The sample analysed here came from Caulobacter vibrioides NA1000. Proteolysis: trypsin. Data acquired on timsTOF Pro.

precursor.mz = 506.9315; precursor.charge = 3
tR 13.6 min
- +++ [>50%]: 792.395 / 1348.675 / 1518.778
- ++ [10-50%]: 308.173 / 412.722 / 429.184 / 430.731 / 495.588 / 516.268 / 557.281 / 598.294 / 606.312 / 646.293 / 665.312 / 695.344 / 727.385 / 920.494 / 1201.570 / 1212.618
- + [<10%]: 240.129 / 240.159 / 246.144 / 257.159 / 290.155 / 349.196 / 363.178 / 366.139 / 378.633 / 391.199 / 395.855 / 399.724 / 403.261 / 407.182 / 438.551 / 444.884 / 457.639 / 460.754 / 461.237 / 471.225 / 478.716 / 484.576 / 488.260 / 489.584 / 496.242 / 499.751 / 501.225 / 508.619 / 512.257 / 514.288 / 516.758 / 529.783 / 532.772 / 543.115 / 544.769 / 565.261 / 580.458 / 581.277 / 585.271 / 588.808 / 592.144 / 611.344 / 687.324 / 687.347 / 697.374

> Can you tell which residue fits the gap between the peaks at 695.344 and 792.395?
That is a gap of 97.051, so it matches proline (P) (residue mass 97.053).

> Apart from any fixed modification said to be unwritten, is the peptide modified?
Negative.

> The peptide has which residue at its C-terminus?
K = lysine.

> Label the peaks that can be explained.
461.237: y4, 598.294: y5 +H, 695.344: y6 +P, 792.395: y7 +P, 920.494: y8 +K, 460.754: y8²⁺, 606.312: y10²⁺ +YQ, 1348.675: y11 +H, 308.173: b3 +GLH, 727.385: b6 +YQK, 412.722: b7²⁺ +P, 529.783: b9²⁺ +PH, 516.268: y9-NH3²⁺, 581.277: b5-H2O, 1518.778: parent, 257.159: int. QK, 557.281: int. HYQK, 646.293: int. PPHAQD

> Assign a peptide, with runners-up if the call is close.
GLHYQKPPHAQDK
Estimated probability: 0.99

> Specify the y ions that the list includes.
y4, y5, y6, y7, y8, y10 and y11.